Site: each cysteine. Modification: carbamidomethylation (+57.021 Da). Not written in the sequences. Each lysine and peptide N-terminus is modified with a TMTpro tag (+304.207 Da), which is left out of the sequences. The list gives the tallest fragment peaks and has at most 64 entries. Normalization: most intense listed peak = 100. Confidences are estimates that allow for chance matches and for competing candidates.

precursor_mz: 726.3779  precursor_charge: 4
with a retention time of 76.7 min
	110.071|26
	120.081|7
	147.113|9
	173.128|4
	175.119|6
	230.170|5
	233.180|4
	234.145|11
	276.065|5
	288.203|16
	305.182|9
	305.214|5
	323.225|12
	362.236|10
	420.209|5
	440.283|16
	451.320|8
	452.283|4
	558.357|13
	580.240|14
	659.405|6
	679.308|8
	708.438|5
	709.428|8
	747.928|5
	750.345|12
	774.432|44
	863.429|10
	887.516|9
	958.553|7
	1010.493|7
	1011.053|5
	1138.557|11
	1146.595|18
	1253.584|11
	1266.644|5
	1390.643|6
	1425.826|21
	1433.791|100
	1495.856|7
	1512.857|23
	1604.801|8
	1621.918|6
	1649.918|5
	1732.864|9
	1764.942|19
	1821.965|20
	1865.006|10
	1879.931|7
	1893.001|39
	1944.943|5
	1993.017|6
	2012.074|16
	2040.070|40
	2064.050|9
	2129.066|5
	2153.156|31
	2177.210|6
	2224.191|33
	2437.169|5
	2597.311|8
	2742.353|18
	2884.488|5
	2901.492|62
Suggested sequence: GPVTDLAYSHDGAFLAVCDASK
Match confidence: 0.90
Next best: none
Mods: only the fixed ones | Chemical formula: C116[13C]14H202N28[15N]4O40S | Calculated mass: 2901.4828 Da | Mass error: -0.1 ppm | Matched intensity: 18% | Backbone bonds with an ion: 7 of 21 | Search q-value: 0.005 | Stretches of unproven order: P2-V3, Y8-S21
Peak labels: 110.071 -> H immonium, 120.081 -> F immonium, 305.214 -> intact tag, 362.236 -> b1, 451.320 -> y1, 558.357 -> b3, 659.405 -> b4, 774.432 -> b5, 887.516 -> b6, 958.553 -> b7, 1138.557 -> b19-H2O(2+), 1944.943 -> y15, 2129.066 -> y17

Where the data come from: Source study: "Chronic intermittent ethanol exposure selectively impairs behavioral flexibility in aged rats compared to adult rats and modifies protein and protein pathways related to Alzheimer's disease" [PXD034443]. Sample origin: Rattus norvegicus. Conditions of this sample: material: hippocampus; time: young adult (8 weeks old at start); tmt mix: ethanol gavage and water gavage rats; fraction: 7. Cleaved with trypsin. Spectrometer: Q Exactive HF.